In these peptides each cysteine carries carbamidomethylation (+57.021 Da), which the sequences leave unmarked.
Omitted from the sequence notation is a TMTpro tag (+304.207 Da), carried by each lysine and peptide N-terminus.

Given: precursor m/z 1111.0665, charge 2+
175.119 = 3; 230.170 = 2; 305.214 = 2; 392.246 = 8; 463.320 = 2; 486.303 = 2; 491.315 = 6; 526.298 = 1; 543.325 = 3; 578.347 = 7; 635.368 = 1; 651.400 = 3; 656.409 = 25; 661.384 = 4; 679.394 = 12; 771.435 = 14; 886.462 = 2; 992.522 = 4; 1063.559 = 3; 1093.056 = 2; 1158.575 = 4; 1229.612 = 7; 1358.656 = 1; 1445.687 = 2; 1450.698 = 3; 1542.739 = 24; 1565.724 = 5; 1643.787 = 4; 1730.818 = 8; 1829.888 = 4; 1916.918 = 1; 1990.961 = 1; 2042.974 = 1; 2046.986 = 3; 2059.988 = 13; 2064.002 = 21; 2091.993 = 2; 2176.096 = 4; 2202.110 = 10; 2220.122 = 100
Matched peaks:
- y6, 656.41
- y15, 1542.74
- y7, 771.44
- b4, 679.39
- y17, 1730.82
- b1, 392.25
- b3, 578.35
- y12, 1229.61
- b2, 491.32
- b13, 1565.72
- y11, 1158.58
- b4-H2O, 661.38
- y16, 1643.79
- b7, 992.52
- y18, 1829.89
- y5, 543.33
- y1, 175.12
- a4, 651.40
- b8, 1063.56
- b12, 1450.70
- a2, 463.32
- y14, 1445.69
- intact tag, 305.21
- y4, 486.30
- y8, 886.46
- y13, 1358.66
- y5-NH3, 526.30
ID: SVSTPSEAGSQDDLGPLTR
Match confidence: 99%
Elemental formula: C86[13C]7H154N24[15N]2O36
Calculated monoisotopic mass: 2220.1195 Da
Error: -0.5 ppm
Explained intensity: 50%
Backbone bonds with an ion: 14 of 18
Order not fixed by the main ion series: G9-Q11, P16-T18

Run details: organism=Rattus norvegicus. Sample details: material: hippocampus; time: young adult (8 weeks old at start); tmt mix: ethanol gavage and water gavage rats; fraction: 13. Digestion protease: trypsin. Which instrument? Q Exactive HF.